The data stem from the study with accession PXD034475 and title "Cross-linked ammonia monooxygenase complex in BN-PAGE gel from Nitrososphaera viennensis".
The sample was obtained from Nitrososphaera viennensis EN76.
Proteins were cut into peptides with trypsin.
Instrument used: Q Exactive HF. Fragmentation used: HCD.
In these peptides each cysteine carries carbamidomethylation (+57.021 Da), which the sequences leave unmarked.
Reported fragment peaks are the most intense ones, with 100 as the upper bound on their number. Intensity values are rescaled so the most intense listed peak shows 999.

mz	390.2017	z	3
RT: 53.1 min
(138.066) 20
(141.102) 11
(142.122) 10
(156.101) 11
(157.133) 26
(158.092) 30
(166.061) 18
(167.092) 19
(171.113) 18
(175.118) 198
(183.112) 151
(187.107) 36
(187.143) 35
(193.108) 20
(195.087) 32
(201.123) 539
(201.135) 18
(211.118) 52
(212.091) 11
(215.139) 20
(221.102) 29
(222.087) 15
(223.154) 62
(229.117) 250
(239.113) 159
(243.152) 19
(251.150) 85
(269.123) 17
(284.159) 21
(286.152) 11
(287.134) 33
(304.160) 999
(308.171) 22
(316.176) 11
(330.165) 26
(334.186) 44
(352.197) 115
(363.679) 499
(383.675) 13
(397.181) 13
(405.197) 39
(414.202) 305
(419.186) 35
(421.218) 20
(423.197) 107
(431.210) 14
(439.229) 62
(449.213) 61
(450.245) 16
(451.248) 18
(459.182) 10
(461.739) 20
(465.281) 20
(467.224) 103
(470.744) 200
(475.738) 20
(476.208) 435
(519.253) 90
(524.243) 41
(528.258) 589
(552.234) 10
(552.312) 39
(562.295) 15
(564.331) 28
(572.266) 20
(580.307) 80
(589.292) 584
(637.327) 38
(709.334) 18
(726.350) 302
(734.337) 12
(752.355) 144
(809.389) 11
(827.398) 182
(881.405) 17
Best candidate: LDLTHLGDER (0.99)
Modifications: none; Calculated mass: 1167.5884 Da; Precursor error: -4.4 ppm; Share of listed intensity explained: 86%; Backbone bonds with an ion: 9 of 9; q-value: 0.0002; Species: Nitrososphaera viennensis; Measured neutral mass: 1167.583 Da; Order not shown by the fragments: none
Explained peaks: y_2 304.160, y_9²⁺ 528.258, y_5 589.292, a_2 201.123, y_6²⁺ 363.679, y_4 476.208, y_7²⁺ 414.202, y_6 726.350, b_2 229.117, y_8²⁺ 470.744, y_1 175.118, y_7 827.398, internal TH 239.113, internal LTH 352.197, internal HLGD 423.197, internal DLTH 467.224, y_9-H2O²⁺ 519.253, internal HL 251.150, b_5 580.307, internal HL-CO 223.154, internal TH-CO 211.118, internal LTH-H2O 334.186, a_5 552.312, y_7-H2O²⁺ 405.197, y_3 419.186, internal LT-CO 187.143, y_2-NH3 287.134, y_1-NH3 158.092, internal TH-H2O 221.102, internal DLT 330.165, internal HLG 308.171, y_5-NH3 572.266, y_8-H2O²⁺ 461.739, internal LTHL 465.281, internal LT 215.139, internal LG 171.113, b_5-H2O 562.295, y_7-H2O 809.389, y_2-H2O 286.152, y_4-NH3 459.182